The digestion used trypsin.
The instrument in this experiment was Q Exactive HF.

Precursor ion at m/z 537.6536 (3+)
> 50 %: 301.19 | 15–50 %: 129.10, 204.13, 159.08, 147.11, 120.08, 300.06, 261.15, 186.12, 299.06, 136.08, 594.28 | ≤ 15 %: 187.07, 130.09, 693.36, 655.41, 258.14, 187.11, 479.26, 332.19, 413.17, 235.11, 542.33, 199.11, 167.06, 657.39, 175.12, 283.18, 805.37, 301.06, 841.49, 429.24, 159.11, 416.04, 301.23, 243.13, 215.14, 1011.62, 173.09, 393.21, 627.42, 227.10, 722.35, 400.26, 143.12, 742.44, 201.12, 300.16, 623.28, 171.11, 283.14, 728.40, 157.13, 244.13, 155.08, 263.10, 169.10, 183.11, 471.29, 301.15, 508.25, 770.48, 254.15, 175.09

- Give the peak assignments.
  147.11 = y(1) +K; 204.13 = y(2) +G; 301.19 = y(3) +P; 400.26 = y(4) +V; 471.29 = y(5) +A; 657.39 = y(7) +SV; 770.48 = y(8) +L; 187.07 = b(2) +DA; 300.16 = b(3) +I; 728.40 = b(7); 129.10 = y(1)-H2O; 130.09 = y(1)-NH3; 186.12 = y(2)-H2O; 187.11 = y(2)-NH3; 283.18 = y(3)-H2O; 159.08 = a(2); 254.15 = int(VPG); 258.14 = int(SVA); 301.15 = int(GKD); 429.24 = int(GKDK)

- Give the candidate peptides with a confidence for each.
  DAIGKDKILSVAVPGK
Est. probability: 99%

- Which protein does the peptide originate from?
  chitinase (IFM46972_03239, A0A8H3NKA1, Aspergillus udagawae), residues 159 to 174 (not unique: other genes encoding it, 4).

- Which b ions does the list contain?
  b2, b3 and b7.

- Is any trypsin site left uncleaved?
  2, on the C-terminal side of K5 and K7.

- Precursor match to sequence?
  The m/z calculates to 537.6540, so the error is -0.8 ppm.